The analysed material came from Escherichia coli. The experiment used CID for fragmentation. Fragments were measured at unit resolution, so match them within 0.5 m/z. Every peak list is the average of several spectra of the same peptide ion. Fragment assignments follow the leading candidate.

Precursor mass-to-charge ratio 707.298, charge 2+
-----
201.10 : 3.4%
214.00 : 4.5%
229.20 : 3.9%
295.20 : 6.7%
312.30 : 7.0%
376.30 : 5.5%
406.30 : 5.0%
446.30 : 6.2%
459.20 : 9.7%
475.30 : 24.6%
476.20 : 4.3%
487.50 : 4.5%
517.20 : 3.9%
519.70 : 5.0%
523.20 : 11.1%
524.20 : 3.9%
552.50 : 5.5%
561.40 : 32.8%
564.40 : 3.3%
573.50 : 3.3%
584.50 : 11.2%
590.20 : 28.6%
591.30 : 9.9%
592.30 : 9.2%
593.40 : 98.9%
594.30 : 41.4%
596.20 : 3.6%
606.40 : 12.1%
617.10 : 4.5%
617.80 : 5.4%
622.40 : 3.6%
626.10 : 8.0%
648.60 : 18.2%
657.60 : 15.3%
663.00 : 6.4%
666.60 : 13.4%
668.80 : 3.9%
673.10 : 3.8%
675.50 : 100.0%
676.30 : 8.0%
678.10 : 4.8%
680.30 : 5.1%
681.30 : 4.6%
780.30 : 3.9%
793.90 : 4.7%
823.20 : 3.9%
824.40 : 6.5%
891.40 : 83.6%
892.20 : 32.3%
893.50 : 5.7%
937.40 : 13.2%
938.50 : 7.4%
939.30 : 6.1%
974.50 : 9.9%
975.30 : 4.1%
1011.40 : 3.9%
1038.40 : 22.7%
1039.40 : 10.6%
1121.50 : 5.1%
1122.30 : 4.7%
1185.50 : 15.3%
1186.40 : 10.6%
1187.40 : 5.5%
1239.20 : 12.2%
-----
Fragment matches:
312.30  y2 +HR
475.30  y3 +Y
590.20  y4 +D
891.40  y6 +WD
446.30  y6^2+
1038.40  y7 +M[Oxidation]
519.70  y7^2+
1185.50  y8 +F
593.40  y8^2+
229.20  b2 +VE
376.30  b3 +F
523.20  b4 +M[Oxidation]
824.40  b6 +WD
939.30  b7 +D
295.20  y2-17
201.10  a2
476.20  y3 M+1
524.20  b4 M+1
591.30  y4 M+1
1039.40  y7 M+1
1186.40  y8 M+1
Peptide: VEFM[Oxidation]WDDYHR, probability 99%
Modifications: oxidation on M4 | Calculated monoisotopic mass: 1412.5819 Da | Bond coverage: 6 of 9 | Protein: GTPase ObgE/CgtA (obgE, P42641) | Location: 349-358